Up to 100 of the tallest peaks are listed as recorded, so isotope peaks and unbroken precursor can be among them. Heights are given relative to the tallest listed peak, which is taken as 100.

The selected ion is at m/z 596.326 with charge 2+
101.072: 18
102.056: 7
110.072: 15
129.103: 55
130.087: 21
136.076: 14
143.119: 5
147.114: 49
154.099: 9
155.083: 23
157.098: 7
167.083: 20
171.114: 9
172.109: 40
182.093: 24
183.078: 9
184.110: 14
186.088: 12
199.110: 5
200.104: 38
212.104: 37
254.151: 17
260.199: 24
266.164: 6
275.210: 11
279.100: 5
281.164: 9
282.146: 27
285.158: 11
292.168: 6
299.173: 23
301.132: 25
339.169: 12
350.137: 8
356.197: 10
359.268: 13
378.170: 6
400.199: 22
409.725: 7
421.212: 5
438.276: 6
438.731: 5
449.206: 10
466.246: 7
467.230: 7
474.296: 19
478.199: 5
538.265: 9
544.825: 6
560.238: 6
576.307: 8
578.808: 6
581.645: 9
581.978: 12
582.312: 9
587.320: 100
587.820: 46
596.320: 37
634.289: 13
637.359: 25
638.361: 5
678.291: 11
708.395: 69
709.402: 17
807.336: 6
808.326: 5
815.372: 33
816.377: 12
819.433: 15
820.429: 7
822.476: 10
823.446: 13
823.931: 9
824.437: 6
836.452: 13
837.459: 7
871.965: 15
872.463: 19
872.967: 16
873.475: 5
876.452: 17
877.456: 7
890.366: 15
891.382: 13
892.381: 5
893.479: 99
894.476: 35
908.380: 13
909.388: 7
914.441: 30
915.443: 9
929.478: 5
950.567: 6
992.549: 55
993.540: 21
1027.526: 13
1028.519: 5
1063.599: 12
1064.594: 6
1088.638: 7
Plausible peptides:
#1 QAVGQAYDVIK (almost certain)
Elemental formula: C53H86N14O17
Theoretical neutral mass: 1190.6295 Da
Cleavages seen: 9 of 10
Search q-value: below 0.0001
Protein: Chemotaxis protein (C3Y92_18245, A0A4P6HP75)
Protein positions: 61-71
Marked peaks: a1+ (101.07), y1-H2O+ (129.10), y1-NH3+ (130.09), immonium Y (136.08), internal-AV-CO (143.12), y1+ (147.11), internal-VG (157.10), internal-AV (171.11), a2+ (172.11), b2-H2O+ (182.09), b2-NH3+ (183.08), internal-GQ (186.09), b2+ (200.10), y2+ (260.20), internal-YD (279.10), b3-H2O+ (281.16), b3-NH3+ (282.15), internal-VGQ (285.16), b3+ (299.17), b4-NH3+ (339.17), internal-AYD (350.14), b4+ (356.20), y3+ (359.27), internal-YDV (378.17), y7-H2O++ (409.73), y8-NH3++ (438.73), internal-AYDV (449.21), b5-H2O+ (466.25), b5-NH3+ (467.23), y4+ (474.30), internal-QAYD (478.20), b6-NH3+ (538.27), parent-H2O++ (587.32), parent-H2O++ isotope (587.82), y5+ (637.36), y5+ isotope (638.36), y6+ (708.40), y6+ isotope (709.40), b8-H2O+ (815.37), b8-H2O+ isotope (816.38), y7-NH3+ (819.43), y7-NH3+ isotope (820.43), y7+ (836.45), y7+ isotope (837.46), y8-NH3+ (876.45), y8-NH3+ isotope (877.46), y8+ (893.48), y8+ isotope (894.48), b9-H2O+ (914.44), b9-H2O+ isotope (915.44), y9+ (992.55), b10-H2O+ (1027.53)
Likely co-fragmented peptide: YHVYDETIPNPTDENVHKGVEVYKK, 5+, precursor 595.70. Ions: y2+ (275.21), b2+ (301.13), b3+ (400.20), y3+ (438.28), b5+ (678.29), b6+ (807.34), y7+ (822.48), b7+ (908.38), y8+ (950.57)

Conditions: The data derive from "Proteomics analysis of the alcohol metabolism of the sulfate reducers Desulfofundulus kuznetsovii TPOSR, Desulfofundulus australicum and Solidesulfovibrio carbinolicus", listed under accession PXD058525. Sample conditions: material: cells; genotype: wild type; treatment: electron donor: methanol; dose: 20 mM; medium: sulfate basal medium with cobalt and vitamin B12; time: mid-exponential phase. The protein sample was treated with trypsin for digestion. Acquisition details: instrument Orbitrap Exploris 480, fragmentation HCD.